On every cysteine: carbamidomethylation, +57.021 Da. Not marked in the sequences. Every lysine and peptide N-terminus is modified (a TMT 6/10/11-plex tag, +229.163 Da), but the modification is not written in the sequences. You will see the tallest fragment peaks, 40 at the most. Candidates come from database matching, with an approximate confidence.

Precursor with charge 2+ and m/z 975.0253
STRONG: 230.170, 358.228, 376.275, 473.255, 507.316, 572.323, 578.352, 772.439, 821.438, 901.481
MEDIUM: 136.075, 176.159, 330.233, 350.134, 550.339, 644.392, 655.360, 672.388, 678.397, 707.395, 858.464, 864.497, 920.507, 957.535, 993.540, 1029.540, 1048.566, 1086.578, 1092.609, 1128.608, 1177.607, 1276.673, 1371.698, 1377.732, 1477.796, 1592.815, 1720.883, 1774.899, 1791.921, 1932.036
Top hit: QDVTVEQVNEAMK (0.99)
Precursor error: +1.0 ppm
Share of listed intensity explained: 73%
Bonds covered: 12 of 12
Peak assignments:
230.170 whole tag
330.233 a1
358.228 b1
376.275 y1
473.255 b2
507.316 y2
572.323 b3
578.352 y3
655.360 b4-18
707.395 y4
772.439 b5
821.438 y5
901.481 b6
920.507 y6
1029.540 b7
1048.566 y7
1128.608 b8
1177.607 y8
1276.673 y9
1371.698 b10
1377.732 y10

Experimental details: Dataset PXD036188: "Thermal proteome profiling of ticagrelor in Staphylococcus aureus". The sample was obtained from Staphylococcus aureus. Sample details: tmt mix: ticagrelor doses and temperatures (2D thermal proteome profiling). The protein sample was treated with trypsin for digestion. Instrument = Q Exactive.